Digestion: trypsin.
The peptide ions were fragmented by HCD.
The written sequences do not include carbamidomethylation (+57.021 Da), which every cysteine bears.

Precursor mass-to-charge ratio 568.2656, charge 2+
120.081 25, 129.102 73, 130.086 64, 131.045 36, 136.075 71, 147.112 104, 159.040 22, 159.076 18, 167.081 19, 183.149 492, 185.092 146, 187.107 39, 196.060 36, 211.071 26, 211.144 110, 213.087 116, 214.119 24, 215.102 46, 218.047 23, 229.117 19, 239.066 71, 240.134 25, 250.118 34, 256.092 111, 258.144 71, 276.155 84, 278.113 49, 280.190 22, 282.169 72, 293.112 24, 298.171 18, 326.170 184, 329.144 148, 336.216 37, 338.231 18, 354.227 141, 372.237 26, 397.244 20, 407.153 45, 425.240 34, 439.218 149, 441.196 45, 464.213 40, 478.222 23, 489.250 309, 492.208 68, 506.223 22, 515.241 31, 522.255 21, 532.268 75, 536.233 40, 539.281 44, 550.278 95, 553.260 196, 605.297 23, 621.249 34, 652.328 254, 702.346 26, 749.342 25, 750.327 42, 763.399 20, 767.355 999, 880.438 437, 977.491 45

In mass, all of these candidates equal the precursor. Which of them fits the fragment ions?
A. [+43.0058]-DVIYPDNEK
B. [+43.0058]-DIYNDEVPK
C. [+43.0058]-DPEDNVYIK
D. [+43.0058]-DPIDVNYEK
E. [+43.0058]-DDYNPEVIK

D ([+43.0058]-DPIDVNYEK). Matched b and y fragment ions: 5 for A, 4 for B, 6 for C, 11 for D and 4 for E.

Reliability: very strong
Peaks accounted for: 147.112 (y1) | 276.155 (y2) | 439.218 (y3) | 553.260 (y4) | 652.328 (y5) | 767.355 (y6) | 880.438 (y7) | 977.491 (y8) | 489.250 (y8^2) | 159.040 (b1) | 256.092 (b2) | 129.102 (y1-18) | 130.086 (y1-17) | 258.144 (y2-18) | 536.233 (y4-17) | 749.342 (y6-18) | 750.327 (y6-17) | 131.045 (a1) | 183.149 (internal-PI-28) | 187.107 (internal-DV-28) | 211.144 (internal-PI) | 214.119 (internal-VN) | 215.102 (internal-DV) | 229.117 (internal-ID) | 250.118 (internal-NY-28) | 278.113 (internal-NY) | 293.112 (internal-YE) | 326.170 (internal-PID) | 329.144 (internal-DVN) | 407.153 (internal-NYE) | 425.240 (internal-PIDV) | 492.208 (internal-DVNY) | 506.223 (internal-VNYE) | 539.281 (internal-PIDVN) | 702.346 (internal-PIDVNY) | 136.075 (imm. Y)